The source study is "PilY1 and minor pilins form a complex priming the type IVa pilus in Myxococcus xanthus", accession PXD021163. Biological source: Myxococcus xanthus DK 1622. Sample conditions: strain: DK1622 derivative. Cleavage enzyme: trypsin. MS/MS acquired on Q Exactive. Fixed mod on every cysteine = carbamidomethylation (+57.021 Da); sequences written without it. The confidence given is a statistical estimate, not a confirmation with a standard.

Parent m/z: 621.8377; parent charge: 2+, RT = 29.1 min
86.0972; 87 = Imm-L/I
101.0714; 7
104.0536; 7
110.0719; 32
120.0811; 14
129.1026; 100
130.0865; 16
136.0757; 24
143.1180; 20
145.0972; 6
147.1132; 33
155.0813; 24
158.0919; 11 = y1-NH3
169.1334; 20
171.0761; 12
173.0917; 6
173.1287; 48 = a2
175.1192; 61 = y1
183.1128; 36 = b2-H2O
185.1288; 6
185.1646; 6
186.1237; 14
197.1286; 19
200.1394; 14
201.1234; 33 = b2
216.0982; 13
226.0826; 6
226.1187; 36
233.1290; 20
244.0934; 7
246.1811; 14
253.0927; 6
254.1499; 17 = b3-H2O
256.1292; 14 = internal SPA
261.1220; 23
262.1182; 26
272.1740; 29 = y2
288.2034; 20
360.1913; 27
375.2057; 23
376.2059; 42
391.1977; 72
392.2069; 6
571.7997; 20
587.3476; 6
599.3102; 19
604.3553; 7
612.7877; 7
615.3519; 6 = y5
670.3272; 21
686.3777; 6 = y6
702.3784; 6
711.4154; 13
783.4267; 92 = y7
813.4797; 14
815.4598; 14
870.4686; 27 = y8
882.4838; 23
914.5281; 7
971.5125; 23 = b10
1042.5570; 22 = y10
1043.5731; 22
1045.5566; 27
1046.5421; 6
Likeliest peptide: VTATSPALTEPR, probability 0.99
Chemical formula: C53H91N15O19; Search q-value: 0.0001; Order not shown by the fragments: V1-T2, A3-T4, L8-E10
Probable second peptide in the scan: AKEVLDIQAGAK [z=2] - y1 147.1132, b2 200.1394, y6 587.3476, y7 702.3784, y8 815.4598, y9 914.5281, y10 1043.5731